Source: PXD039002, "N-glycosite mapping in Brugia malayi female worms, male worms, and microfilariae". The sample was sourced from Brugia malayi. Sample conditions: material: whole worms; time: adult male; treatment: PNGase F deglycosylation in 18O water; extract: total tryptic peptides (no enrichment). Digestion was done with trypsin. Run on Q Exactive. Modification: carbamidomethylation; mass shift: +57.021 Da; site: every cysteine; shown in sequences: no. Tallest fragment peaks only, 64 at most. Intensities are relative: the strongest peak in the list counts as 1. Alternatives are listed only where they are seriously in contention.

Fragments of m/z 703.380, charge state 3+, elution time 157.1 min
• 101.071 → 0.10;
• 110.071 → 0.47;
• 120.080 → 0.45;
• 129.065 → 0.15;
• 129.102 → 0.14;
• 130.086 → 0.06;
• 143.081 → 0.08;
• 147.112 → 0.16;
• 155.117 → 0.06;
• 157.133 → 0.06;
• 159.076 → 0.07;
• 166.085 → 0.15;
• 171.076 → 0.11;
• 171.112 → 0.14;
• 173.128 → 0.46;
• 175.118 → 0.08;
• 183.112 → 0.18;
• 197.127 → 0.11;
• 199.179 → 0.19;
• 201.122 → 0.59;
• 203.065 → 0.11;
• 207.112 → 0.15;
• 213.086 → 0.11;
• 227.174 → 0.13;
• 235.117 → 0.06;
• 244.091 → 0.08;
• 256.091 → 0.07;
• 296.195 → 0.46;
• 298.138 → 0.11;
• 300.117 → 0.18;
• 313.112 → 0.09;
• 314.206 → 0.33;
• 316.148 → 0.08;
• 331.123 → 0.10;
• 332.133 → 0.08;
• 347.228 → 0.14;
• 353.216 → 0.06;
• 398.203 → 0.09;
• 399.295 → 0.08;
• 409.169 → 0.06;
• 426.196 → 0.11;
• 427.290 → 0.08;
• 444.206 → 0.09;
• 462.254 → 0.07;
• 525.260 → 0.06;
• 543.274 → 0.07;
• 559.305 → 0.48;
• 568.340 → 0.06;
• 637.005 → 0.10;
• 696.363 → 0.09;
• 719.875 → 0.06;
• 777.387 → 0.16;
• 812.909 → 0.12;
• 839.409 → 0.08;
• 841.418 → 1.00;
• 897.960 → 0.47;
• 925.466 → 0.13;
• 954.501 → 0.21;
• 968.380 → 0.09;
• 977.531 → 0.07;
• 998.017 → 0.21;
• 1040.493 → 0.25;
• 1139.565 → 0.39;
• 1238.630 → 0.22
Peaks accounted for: 147.112 (y1) | 347.228 (y3) | 462.254 (y4) | 559.305 (y5) | 696.363 (y6) | 925.466 (y8) | 1040.493 (y9) | 1139.565 (y10) | 1238.630 (y11) | 719.875 (y13(2+)) | 777.387 (y14(2+)) | 812.909 (y15(2+)) | 841.418 (y16(2+)) | 897.960 (y17(2+)) | 954.501 (y18(2+)) | 998.017 (y19(2+)) | 201.122 (b2) | 314.206 (b3) | 427.290 (b4) | 129.102 (y1-H2O) | 130.086 (y1-NH3) | 183.112 (b2-H2O) | 296.195 (b3-H2O) | 173.128 (a2) | 399.295 (a4) | 129.065 (int(GA)) | 171.112 (int(LG)) | 199.179 (int(IL-CO)) | 203.065 (int(DS)) | 213.086 (int(PD)) | 227.174 (int(IL)) | 235.117 (int(HP)) | 244.091 (int(GAD)) | 298.138 (int(DSL-H2O)) | 300.117 (int(PDS)) | 316.148 (int(DSL)) | 331.123 (int(GADS)) | 444.206 (int(VDTQ)) | 101.071 (Imm-Q) | 110.071 (Imm-H)
Match: ISILGADSLVVDTQHPDSLK (0.99)
Matched intensity: 78% | Source protein: Prion-like-, putative (Bma-ketn-1, A0A4E9FQM8) | Position in protein: 2685-2704 | Taxon: Brugia malayi | Neutral mass: 2107.118 Da | Specificity: one end was not made by the enzyme | Residues the ladder does not order: S8-L9, T13-Q14, S18-L19